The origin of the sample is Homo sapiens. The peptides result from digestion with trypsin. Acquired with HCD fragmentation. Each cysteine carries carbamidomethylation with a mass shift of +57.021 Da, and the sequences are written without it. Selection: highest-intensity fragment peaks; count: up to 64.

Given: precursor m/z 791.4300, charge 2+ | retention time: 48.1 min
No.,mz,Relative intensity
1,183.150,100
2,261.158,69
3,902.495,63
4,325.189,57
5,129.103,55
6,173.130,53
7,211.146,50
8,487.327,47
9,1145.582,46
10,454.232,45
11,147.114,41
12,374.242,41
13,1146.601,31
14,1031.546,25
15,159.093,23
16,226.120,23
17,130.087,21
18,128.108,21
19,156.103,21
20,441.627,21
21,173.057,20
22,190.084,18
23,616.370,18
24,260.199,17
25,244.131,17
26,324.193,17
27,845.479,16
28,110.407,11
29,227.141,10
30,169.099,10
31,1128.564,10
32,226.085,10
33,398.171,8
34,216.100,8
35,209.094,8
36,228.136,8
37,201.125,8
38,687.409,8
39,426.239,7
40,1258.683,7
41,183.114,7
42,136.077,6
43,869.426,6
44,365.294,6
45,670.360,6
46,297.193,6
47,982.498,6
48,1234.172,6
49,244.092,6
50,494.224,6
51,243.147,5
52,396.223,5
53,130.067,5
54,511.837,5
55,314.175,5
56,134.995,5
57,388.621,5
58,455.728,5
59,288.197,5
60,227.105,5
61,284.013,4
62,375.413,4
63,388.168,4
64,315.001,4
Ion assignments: 147.114: y1, 261.158: y2, 374.242: y3, 487.327: y4, 616.370: y5, 687.409: y6, 845.479: y8, 902.495: y9, 1031.546: y10, 1145.582: y11, 1258.683: y12, 156.103: b1, 227.141: b2, 324.193: b3, 129.103: y1-H2O, 130.087: y1-NH3, 243.147: y2-H2O, 244.131: y2-NH3, 1128.564: y11-NH3, 128.108: a1, 169.099: AP internal, 183.150: PL-CO internal, 211.146: PL internal, 216.100: GGT internal, 228.136: LN internal, 314.175: AEL internal, 325.189: PLN internal, 454.232: PLNE internal
Leading candidate: (+42.01)-LAPLNEGGTAELLNK (very strong, 99%)
Precursor mass error: +2.8 ppm | Source protein: Leucine zipper transcription factor-like protein 1 (LZTFL1, Q9NQ48) | Protein positions: 138-152 | Protein's organism: Homo sapiens | Residues the ladder does not order: G8-T9